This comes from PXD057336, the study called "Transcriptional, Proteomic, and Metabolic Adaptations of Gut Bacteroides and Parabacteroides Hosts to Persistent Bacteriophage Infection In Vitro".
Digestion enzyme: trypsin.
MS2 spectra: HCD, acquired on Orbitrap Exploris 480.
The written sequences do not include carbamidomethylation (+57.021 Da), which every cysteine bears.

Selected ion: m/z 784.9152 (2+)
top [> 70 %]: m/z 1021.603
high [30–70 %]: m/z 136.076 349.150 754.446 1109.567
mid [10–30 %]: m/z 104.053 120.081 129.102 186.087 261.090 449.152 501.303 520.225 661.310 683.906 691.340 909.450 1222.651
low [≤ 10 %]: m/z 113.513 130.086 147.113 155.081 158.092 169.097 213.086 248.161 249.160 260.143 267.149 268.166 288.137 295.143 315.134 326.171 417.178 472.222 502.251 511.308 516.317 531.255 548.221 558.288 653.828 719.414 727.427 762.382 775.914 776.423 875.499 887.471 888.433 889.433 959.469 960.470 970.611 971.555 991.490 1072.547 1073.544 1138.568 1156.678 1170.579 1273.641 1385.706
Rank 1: MEMGVPGLPPSAVGVK - probable, 90%
Calculated monoisotopic mass: 1567.8102 Da | Matched intensity: 35% | Backbone bonds with an ion: 5 of 15 | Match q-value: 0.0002
Annotation: 104.053 = imm(M), 129.102 = y1-H2O, 130.086 = y1-NH3, 147.113 = y1, 261.090 = b2, 268.166 = internal PGL, 288.137 = internal MGV, 417.178 = internal EMGV, 449.152 = b4, 511.308 = y11(2+), 520.225 = a5, 548.221 = b5, 754.446 = y8, 1021.603 = y11
Apparently also in the isolation window: NAYISIFTCPSVAK (2+), giving 186.087 = b2, 349.150 = b3, 501.303 = y5, 762.382 = y7, 909.450 = y8, 1109.567 = y10, 1222.651 = y11, 1385.706 = y12